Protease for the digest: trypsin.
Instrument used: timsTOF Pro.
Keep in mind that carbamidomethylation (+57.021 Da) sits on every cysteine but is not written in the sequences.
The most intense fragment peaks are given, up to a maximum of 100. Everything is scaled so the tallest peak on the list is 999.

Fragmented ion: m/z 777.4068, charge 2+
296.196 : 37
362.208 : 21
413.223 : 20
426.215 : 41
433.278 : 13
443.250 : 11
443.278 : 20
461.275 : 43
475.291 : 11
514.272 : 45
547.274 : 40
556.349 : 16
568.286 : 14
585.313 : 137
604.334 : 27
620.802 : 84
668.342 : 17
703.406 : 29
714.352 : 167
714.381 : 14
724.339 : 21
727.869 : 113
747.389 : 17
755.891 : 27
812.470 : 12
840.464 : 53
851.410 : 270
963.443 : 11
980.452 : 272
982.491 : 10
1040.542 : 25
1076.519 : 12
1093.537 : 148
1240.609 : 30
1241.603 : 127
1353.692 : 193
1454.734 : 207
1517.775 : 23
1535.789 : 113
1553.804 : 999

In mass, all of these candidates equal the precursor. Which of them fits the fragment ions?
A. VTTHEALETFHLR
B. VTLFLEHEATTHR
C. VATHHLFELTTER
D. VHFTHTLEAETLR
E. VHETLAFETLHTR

VTLFLEHEATTHR, candidate B. Ion types: b and y; matched: 4 for A, 18 for B, 2 for C, 2 for D and 3 for E.

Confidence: very strong, 99%
Fragment annotation: b3-H2O+ 296.196 | TLF internal 362.208 | y3+ 413.223 | y7++ 426.215 | a4+ 433.278 | b4+ 461.275 | TLFL internal 475.291 | y4+ 514.272 | y9++ 547.274 | b5-H2O+ 556.349 | y5-NH3+ 568.286 | y5+ 585.313 | y10++ 620.802 | y11-H2O++ 668.342 | b6+ 703.406 | y6+ 714.352 | y12++ 727.869 | a7+ 812.470 | b7+ 840.464 | y7+ 851.410 | y8+ 980.452 | b9+ 1040.542 | y9-NH3+ 1076.519 | y9+ 1093.537 | y10+ 1240.609 | y11+ 1353.692 | y12+ 1454.734 | p+ 1553.804